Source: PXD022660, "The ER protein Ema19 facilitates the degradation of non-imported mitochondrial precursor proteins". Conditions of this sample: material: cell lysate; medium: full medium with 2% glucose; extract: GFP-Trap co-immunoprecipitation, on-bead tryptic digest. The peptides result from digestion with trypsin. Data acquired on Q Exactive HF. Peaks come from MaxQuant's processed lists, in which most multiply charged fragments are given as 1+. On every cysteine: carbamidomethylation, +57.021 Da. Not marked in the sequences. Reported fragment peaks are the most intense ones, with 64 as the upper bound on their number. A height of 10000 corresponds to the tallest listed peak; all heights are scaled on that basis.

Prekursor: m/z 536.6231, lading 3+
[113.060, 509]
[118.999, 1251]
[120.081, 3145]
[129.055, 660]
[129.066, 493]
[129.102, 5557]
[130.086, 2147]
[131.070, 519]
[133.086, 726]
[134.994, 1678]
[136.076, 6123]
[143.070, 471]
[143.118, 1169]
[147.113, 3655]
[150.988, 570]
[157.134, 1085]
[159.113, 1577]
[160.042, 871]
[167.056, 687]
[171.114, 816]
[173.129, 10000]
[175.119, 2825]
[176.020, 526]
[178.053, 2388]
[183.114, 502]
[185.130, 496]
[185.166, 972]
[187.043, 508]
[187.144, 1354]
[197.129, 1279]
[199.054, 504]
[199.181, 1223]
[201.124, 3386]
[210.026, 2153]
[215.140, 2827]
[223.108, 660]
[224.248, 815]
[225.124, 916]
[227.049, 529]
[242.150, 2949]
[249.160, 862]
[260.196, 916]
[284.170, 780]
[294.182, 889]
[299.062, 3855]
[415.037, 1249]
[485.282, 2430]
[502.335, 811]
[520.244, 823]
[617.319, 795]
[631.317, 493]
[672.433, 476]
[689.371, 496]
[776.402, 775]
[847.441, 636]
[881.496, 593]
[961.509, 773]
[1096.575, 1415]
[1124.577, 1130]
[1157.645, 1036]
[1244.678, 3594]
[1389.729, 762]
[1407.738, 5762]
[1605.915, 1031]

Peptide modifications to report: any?
No, nothing to report.

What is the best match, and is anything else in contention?
  SLYSYIGRPSSLHK (0.99)

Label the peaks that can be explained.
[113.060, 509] ?
[118.999, 1251] ?
[120.081, 3145] ?
[129.055, 660] ?
[129.066, 493] ?
[129.102, 5557] y1-H2O
[130.086, 2147] y1-NH3
[131.070, 519] ?
[133.086, 726] ?
[134.994, 1678] ?
[136.076, 6123] Y immonium
[143.070, 471] ?
[143.118, 1169] ?
[147.113, 3655] y1
[150.988, 570] ?
[157.134, 1085] ?
[159.113, 1577] ?
[160.042, 871] ?
[167.056, 687] ?
[171.114, 816] ?
[173.129, 10000] a2
[175.119, 2825] ?
[176.020, 526] ?
[178.053, 2388] ?
[183.114, 502] b2-H2O
[185.130, 496] ?
[185.166, 972] ?
[187.043, 508] ?
[187.144, 1354] ?
[197.129, 1279] ?
[199.054, 504] ?
[199.181, 1223] ?
[201.124, 3386] b2
[210.026, 2153] ?
[215.140, 2827] ?
[223.108, 660] ?
[224.248, 815] ?
[225.124, 916] ?
[227.049, 529] ?
[242.150, 2949] ?
[249.160, 862] ?
[260.196, 916] ?
[284.170, 780] y2
[294.182, 889] ?
[299.062, 3855] ?
[415.037, 1249] ?
[485.282, 2430] ?
[502.335, 811] ?
[520.244, 823] ?
[617.319, 795] ?
[631.317, 493] ?
[672.433, 476] ?
[689.371, 496] ?
[776.402, 775] ?
[847.441, 636] ?
[881.496, 593] y8
[961.509, 773] ?
[1096.575, 1415] a10
[1124.577, 1130] b10
[1157.645, 1036] y10
[1244.678, 3594] y11
[1389.729, 762] y12-H2O
[1407.738, 5762] y12
[1605.915, 1031] ?

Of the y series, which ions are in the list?
y1, y2, y8, y10, y11 and y12.

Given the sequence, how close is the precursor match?
That is an error of +0.5 ppm, since the calculated m/z is 536.6229.